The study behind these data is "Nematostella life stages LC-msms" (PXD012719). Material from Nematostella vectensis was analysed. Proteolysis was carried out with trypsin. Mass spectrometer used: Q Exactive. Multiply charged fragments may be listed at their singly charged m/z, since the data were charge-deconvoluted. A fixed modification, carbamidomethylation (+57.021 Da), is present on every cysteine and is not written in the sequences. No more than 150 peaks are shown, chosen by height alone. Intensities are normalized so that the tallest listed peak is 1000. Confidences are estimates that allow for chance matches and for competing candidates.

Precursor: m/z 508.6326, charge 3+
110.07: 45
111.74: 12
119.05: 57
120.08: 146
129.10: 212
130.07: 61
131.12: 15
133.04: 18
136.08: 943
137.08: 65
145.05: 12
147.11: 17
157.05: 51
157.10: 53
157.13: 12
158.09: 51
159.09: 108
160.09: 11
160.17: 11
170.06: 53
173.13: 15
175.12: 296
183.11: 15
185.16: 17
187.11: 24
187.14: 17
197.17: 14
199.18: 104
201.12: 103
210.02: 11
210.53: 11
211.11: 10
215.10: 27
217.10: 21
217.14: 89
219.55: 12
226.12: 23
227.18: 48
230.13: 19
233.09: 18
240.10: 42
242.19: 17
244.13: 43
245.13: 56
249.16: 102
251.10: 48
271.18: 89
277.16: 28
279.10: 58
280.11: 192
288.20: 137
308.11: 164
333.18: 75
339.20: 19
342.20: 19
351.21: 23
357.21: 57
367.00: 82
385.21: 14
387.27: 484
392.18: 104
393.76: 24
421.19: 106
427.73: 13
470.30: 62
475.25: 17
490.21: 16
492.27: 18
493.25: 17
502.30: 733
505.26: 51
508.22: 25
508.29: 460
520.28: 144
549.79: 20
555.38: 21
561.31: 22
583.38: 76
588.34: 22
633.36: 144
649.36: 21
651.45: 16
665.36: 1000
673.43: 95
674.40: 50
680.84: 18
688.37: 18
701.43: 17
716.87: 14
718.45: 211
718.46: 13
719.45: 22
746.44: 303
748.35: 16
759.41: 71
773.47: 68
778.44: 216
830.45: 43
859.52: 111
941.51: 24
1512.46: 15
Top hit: LLKDLYLYDVLR, 99%
Theoretical neutral mass: 1522.8759 Da; Precursor error: +0.0 ppm; Organism: Nematostella vectensis; Observed mass: 1522.876 Da
Peak annotations: 136.08 -> imm Y, 137.08 -> imm Y 13C, 158.09 -> y1-NH3, 175.12 -> y1, 187.11 -> internal DV-CO, 199.18 -> a2, 215.10 -> internal DV, 227.18 -> b2, 242.19 -> internal LK, 244.13 -> internal KD, 249.16 -> internal LY-CO, 251.10 -> internal YD-CO, 271.18 -> y2-NH3, 277.16 -> internal LY, 279.10 -> internal YD, 288.20 -> y2, 333.18 -> y5^2, 357.21 -> internal LKD, 387.27 -> y3, 392.18 -> internal DLY, 470.30 -> b4, 502.30 -> y4, 505.26 -> internal DLYL, 520.28 -> internal KDLY, 583.38 -> b5, 649.36 -> y10^2, 665.36 -> y5, 718.45 -> a6, 719.45 -> a6 13C, 746.44 -> b6, 778.44 -> y6, 859.52 -> b7, 941.51 -> y7